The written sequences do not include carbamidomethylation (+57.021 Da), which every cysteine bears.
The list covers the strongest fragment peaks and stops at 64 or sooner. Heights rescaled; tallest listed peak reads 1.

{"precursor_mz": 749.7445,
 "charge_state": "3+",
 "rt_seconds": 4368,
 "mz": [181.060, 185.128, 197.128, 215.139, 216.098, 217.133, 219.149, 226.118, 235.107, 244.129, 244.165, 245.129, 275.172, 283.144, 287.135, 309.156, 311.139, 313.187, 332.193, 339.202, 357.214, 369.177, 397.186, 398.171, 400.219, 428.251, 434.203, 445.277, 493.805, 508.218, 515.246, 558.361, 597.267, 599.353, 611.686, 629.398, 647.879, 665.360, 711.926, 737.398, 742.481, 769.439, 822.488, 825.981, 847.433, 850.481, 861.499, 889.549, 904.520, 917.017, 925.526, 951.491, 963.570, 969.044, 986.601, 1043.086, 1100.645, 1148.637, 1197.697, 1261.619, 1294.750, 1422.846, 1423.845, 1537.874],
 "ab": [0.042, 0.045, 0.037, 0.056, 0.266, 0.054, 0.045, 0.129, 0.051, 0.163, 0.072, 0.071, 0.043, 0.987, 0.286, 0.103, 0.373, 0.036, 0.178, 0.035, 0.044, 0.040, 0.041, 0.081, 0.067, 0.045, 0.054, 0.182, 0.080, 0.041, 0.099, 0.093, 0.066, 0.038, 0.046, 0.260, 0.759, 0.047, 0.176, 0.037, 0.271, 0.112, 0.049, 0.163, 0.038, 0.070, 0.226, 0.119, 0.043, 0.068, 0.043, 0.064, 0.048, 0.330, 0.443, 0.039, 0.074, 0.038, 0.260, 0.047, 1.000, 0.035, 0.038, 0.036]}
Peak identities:
1294.750: y13
283.144: a2
647.879: y13²⁺
986.601: y10
311.139: b2
969.044: y19²⁺
287.135: int SQA
742.481: y8
216.098: int SQ
1197.697: y12
629.398: y7
861.499: y17²⁺
445.277: y5
332.193: y4
711.926: y14²⁺
244.129: int DK
825.981: y16²⁺
889.549: y9
769.439: y15²⁺
309.156: int PPN
558.361: y6
398.171: b3
493.805: y10²⁺
1100.645: y11
245.129: int PF
917.017: y18-NH3²⁺
400.219: int SQAL
597.267: b5
434.203: int FSQA
217.133: int PF-CO
235.107: int FS
1261.619: b11
185.128: int AL
428.251: y5-NH3
357.214: int LDK
925.526: y18²⁺
275.172: y3
508.218: b4-H2O
599.353: y12²⁺
1423.845: y14 M+1
1537.874: y15
313.187: int QAL
1422.846: y14
Sequence: YFSQALDKPPNPFLAILGGAK [0.99]
PTMs: none
Chemical formula: C107H163N25O28
Theoretical neutral mass: 2246.2099 Da
Explained intensity: 88%
Bond coverage: 17 of 20
Source protein: Phosphoglycerate kinase (Pgk, Q01604)
Protein positions: 194-214
Species: Drosophila melanogaster
Measured neutral mass: 2246.212 Da
Order taken from the database: Y1-F2, G19-K21

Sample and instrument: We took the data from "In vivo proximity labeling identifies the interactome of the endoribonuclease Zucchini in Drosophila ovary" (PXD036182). Species of origin: Drosophila melanogaster. Conditions of this sample: material: ovary; genotype: transgenic Zucchini-TurboID; treatment: bait: Zucchini-TurboID; extract: streptavidin-enriched biotinylated peptides. The enzyme used for digestion was trypsin. Fragmentation by HCD; spectra measured on Orbitrap Eclipse.